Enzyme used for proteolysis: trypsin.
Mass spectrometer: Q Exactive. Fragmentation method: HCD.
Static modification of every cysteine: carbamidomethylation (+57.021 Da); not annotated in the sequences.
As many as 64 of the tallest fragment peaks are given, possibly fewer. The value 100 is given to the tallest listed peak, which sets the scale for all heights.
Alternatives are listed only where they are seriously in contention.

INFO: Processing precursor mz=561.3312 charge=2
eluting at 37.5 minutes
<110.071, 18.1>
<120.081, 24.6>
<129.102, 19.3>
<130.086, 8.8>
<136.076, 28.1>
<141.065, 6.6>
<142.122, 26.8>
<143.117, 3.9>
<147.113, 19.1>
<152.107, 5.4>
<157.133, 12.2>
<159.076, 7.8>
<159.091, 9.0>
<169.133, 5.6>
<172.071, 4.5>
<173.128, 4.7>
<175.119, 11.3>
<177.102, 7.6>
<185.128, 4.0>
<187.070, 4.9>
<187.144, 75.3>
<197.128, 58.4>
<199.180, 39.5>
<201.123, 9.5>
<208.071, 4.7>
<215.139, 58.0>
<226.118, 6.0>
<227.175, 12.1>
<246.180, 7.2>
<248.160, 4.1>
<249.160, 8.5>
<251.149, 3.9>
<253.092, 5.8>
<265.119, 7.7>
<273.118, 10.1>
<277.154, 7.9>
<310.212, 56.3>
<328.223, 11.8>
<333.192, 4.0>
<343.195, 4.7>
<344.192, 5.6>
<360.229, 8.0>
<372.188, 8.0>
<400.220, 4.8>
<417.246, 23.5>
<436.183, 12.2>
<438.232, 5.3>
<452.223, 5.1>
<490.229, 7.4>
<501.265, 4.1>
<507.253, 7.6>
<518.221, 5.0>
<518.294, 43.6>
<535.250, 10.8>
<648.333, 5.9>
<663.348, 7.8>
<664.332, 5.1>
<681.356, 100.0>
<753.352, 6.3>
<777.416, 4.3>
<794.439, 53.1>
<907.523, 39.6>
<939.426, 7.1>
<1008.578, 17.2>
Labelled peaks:
129.102: y_1-18
130.086: y_1-17
136.076: Imm-Y
141.065: internal TG-18
147.113: y_1
159.076: internal TG
172.071: internal GN
187.144: a_2
197.128: b_2-18
199.180: internal LI-28
215.139: b_2
227.175: internal LI
246.180: y_2
249.160: internal IY-28
265.119: internal YT
273.118: internal TGN
277.154: internal IY
310.212: b_3-18
328.223: b_3
343.195: y_3-17
372.188: internal TGNV
400.220: y_4-17
417.246: y_4
436.183: internal YTGN
501.265: y_5-17
518.294: y_5
663.348: y_6-18
664.332: y_6-17
681.356: y_6
777.416: y_7-17
794.439: y_7
907.523: y_8
1008.578: y_9
Putative peptide: ITLIYTGNVK
Confidence: high, 99%
Mods: none
Molecular formula: C52H88N12O15
Monoisotopic mass: 1120.6492 Da
Mass error: -1.2 ppm
Intensity explained: 76%
Bond coverage: 8 of 9
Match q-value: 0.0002
Precursor neutral mass: 1120.648 Da
Residues the ladder does not order: G7-N8